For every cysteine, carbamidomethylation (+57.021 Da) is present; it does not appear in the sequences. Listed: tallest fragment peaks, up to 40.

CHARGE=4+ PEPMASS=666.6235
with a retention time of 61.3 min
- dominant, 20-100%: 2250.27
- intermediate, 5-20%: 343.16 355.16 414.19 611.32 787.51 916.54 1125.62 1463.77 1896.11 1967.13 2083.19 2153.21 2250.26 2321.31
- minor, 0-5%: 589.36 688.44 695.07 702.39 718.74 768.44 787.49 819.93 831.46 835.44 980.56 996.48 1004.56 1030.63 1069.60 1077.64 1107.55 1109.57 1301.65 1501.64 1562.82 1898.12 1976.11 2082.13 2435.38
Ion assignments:
589.36  y5
688.44  y6
787.51  y7
916.54  y8
1896.11  y16
1967.13  y17
2153.21  y19
2250.26  y20
1125.62  y20^2
2321.31  y21
2435.38  y22
343.16  b3
414.19  b4
355.16  internal APAD
Sequence: VENAPADAPNIRCILLEVVSKVQK 90%
Mods: only the fixed ones
Molecular formula: C116H199N33O36S
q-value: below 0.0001
From protein: DUF4377 domain-containing protein (D1632_13640, A0A3M7LC77)
Position in protein: 48-71
Taxon: Chryseobacterium nematophagum
Neutral mass: 2662.465 Da
Order not fixed by the main ion series: V1-E2, A6-D7, P9-L16, S20-K24

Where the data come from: Sample source (organism): Chryseobacterium nematophagum. The sample: material: culture supernatant (secreted proteins); genotype: wild type; time: overnight culture; extract: TCA precipitation. Proteolytic enzyme: trypsin. Acquisition was done on timsTOF HT.